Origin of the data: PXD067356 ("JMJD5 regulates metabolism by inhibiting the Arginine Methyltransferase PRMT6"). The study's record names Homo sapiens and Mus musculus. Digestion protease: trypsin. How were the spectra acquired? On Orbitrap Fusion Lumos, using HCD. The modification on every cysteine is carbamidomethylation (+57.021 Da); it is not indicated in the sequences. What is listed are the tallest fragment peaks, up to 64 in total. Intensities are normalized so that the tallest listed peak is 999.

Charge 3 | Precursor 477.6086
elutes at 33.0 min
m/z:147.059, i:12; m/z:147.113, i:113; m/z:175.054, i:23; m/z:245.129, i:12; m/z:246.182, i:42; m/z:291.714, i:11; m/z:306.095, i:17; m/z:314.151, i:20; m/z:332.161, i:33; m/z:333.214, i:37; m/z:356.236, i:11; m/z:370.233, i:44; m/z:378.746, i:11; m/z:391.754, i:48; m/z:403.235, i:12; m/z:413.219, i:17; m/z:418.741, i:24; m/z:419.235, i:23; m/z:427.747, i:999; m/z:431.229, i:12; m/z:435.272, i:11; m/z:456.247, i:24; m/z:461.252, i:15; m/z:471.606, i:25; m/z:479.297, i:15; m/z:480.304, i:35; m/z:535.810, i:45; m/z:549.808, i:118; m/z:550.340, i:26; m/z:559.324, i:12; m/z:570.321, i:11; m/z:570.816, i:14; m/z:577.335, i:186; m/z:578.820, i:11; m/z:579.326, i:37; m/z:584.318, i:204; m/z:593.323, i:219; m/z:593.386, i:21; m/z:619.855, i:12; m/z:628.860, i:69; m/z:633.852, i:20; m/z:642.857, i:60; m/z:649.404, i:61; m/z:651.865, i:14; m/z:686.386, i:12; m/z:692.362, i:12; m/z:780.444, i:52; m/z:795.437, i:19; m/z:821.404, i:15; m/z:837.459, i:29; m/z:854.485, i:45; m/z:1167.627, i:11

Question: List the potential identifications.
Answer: RRIAIEDPFSVK
Certainty: firm

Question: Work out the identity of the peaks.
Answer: {"427.747": "b7++", "593.323": "b10++", "584.318": "b10-H2O++", "577.335": "y5", "549.808": "b9++", "147.113": "y1", "628.860": "y11-H2O++", "642.857": "b11++", "854.485": "b7", "370.233": "b6++", "246.182": "y2", "333.214": "y3", "480.304": "b4-NH3", "332.161": "internal PFS", "837.459": "b7-NH3", "471.606": "parent-H2O+++", "418.741": "b7-H2O++", "419.235": "b7-NH3++", "593.386": "b5-NH3", "633.852": "b11-H2O++", "314.151": "internal PFS-H2O", "821.404": "y7", "245.129": "internal PF", "559.324": "y5-H2O", "431.229": "internal PFSV", "692.362": "y6", "1167.627": "b10-H2O"}

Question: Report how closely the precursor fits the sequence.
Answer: Calc. m/z 477.6087, error -0.1 ppm.

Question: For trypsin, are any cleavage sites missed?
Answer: 2, after R1 and R2.

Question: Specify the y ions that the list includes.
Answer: y1, y2, y3, y5, y6 and y7.